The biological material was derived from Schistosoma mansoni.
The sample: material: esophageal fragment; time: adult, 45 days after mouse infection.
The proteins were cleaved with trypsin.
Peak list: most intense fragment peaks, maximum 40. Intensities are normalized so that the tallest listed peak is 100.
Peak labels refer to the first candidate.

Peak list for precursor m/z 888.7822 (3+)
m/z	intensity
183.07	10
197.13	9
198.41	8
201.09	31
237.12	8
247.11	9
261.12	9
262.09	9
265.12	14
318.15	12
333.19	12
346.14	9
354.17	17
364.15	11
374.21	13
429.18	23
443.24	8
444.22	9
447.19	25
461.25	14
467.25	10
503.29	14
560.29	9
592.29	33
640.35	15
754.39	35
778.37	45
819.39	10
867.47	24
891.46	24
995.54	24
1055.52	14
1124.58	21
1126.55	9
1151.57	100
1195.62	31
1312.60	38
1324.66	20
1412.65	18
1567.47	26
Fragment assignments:
503.29: y4
640.35: y5
754.39: y6
867.47: y7
995.54: y8
1124.58: y9
1195.62: y10
1324.66: y11
354.17: b3
467.25: b4
1126.55: b9
197.13: a2
Interpretation: (pyro)-QIELC(cam)KLEETLEAEQLNHTNLR, near certain
Modifications: cyclisation to pyroglutamate on the N-terminus and carbamidomethylation on C5 | Chemical formula: C113H186N32O40S | Precursor error: +0.9 ppm | Intensity explained: 29% | Measured neutral mass: 2663.325 Da
Apparently also in the isolation window: EAYTC(cam)PYLWMQWK, charge 2, m/z 888.40; its peaks: b2 201.09, y2 333.19, b3 364.15, y3 461.25, y4 592.29, y5 778.37, y6 891.46, y8 1151.57, y10 1412.65